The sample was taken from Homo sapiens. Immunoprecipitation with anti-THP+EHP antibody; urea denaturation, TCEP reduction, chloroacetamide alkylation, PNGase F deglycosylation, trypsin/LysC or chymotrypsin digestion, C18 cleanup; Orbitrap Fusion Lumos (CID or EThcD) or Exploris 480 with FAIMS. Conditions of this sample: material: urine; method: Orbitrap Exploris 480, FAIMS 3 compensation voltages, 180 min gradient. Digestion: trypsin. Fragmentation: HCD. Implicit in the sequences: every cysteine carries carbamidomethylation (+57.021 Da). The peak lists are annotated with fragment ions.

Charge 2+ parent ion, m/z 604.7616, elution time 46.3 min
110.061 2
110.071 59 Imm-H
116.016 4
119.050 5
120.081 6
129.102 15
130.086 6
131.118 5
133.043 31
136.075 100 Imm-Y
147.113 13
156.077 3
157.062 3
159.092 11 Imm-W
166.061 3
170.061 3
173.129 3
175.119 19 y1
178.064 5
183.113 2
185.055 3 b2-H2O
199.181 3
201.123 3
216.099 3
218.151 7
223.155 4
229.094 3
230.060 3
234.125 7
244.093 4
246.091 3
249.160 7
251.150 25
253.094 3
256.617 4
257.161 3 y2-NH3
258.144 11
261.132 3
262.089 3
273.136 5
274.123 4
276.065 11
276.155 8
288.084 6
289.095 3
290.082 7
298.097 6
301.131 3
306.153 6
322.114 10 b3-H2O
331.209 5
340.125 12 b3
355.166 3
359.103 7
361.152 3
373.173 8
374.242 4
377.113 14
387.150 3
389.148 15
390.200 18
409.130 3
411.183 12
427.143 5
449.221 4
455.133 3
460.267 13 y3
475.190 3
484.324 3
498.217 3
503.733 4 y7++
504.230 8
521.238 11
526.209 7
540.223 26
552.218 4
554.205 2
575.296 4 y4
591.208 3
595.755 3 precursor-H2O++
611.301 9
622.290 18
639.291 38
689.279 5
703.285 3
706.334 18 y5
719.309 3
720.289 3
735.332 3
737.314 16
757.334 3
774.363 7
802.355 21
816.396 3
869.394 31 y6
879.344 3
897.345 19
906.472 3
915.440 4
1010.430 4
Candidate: SDHYMDWVR
Posterior probability: 0.99
Not ruled out: nothing close
Chemical formula: C53H73N15O16S; Precursor mass error: +0.5 ppm; Cleavages seen: 6 of 8; Source protein: Immunoglobulin heavy variable 3-72 (IGHV3-72, A0A0B4J1Y9); Taxon: Homo sapiens; Observed mass: 1207.509 Da; Order not fixed by the main ion series: S1-D2, W7-V8